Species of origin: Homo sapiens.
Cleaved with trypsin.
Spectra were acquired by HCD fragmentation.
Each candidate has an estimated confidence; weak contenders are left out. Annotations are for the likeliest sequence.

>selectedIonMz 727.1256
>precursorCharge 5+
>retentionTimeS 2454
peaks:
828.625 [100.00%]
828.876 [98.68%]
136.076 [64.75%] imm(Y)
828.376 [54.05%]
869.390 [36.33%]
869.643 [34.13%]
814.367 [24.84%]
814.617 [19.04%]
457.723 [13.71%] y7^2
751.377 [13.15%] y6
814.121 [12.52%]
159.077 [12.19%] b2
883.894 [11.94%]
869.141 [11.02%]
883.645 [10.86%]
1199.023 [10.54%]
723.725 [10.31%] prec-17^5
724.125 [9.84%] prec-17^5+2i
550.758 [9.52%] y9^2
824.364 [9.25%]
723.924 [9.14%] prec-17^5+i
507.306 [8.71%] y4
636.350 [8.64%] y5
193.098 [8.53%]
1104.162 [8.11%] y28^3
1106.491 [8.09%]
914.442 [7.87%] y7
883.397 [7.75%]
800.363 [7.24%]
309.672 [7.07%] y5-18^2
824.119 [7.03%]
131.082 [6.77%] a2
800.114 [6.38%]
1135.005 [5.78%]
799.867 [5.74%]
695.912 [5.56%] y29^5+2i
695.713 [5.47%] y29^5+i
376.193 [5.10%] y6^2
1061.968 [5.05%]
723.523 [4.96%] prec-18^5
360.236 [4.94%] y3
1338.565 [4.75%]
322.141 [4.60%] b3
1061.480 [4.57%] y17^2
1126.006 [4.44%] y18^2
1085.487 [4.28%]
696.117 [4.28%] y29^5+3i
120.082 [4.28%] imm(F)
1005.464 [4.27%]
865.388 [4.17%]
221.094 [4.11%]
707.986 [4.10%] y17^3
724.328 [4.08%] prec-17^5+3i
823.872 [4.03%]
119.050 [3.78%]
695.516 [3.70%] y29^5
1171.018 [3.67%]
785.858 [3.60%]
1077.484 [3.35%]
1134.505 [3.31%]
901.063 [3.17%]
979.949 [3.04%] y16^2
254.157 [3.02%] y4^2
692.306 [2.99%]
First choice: TGYGGGFNERENVEYIEREESDGEYDEFGRK, highly likely
Modifications: none
Chemical formula: C155H223N43O59
Calculated mass: 3630.5771 Da
Bond coverage: 11 of 30
From protein: Zinc finger Ran-binding domain-containing protein 2 (ZRANB2, O95218)
Position in protein: 100-130
Species: Homo sapiens
Measured neutral mass: 3630.592 Da
Order taken from the database: T1-G2, G4-V13, I16-D22, G23-E24, G29-K31